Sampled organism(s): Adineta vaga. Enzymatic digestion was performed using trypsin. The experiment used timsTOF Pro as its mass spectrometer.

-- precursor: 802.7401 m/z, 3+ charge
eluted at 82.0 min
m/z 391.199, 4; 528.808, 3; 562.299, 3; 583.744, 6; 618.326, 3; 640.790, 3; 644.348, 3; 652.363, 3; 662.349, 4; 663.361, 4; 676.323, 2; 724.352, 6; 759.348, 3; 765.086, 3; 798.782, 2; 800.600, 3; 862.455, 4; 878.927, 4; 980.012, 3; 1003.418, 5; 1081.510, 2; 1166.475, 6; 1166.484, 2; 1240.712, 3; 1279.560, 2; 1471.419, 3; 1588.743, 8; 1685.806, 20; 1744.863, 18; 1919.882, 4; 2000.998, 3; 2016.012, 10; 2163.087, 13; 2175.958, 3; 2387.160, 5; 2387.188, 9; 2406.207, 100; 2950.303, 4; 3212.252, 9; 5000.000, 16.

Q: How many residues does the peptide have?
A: Number of residues: 21.

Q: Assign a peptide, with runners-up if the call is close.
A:
  DKFGLTPLLAAIYEDHTDC[Carbamidomethyl]VK (confidence 0.99)

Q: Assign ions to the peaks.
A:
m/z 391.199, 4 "b3"; 528.808, 3 "b10 2+"; 562.299, 3 "n/a"; 583.744, 6 "y9 2+"; 618.326, 3 "n/a"; 640.790, 3 "n/a"; 644.348, 3 "b6-H2O"; 652.363, 3 "n/a"; 662.349, 4 "b6"; 663.361, 4 "n/a"; 676.323, 2 "n/a"; 724.352, 6 "n/a"; 759.348, 3 "y6"; 765.086, 3 "n/a"; 798.782, 2 "n/a"; 800.600, 3 "n/a"; 862.455, 4 "n/a"; 878.927, 4 "n/a"; 980.012, 3 "y17 2+"; 1003.418, 5 "y8"; 1081.510, 2 "n/a"; 1166.475, 6 "y9"; 1166.484, 2 "n/a"; 1240.712, 3 "n/a"; 1279.560, 2 "y10"; 1471.419, 3 "n/a"; 1588.743, 8 "n/a"; 1685.806, 20 "n/a"; 1744.863, 18 "y15"; 1919.882, 4 "n/a"; 2000.998, 3 "b18"; 2016.012, 10 "y18"; 2163.087, 13 "y19"; 2175.958, 3 "n/a"; 2387.160, 5 "n/a"; 2387.188, 9 "n/a"; 2406.207, 100 "precursor"; 2950.303, 4 "n/a"; 3212.252, 9 "n/a"; 5000.000, 16 "n/a".

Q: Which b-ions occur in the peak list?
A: b3, b6, b10 and b18.

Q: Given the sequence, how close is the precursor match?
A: Expected m/z 802.7385; deviation +2.0 ppm.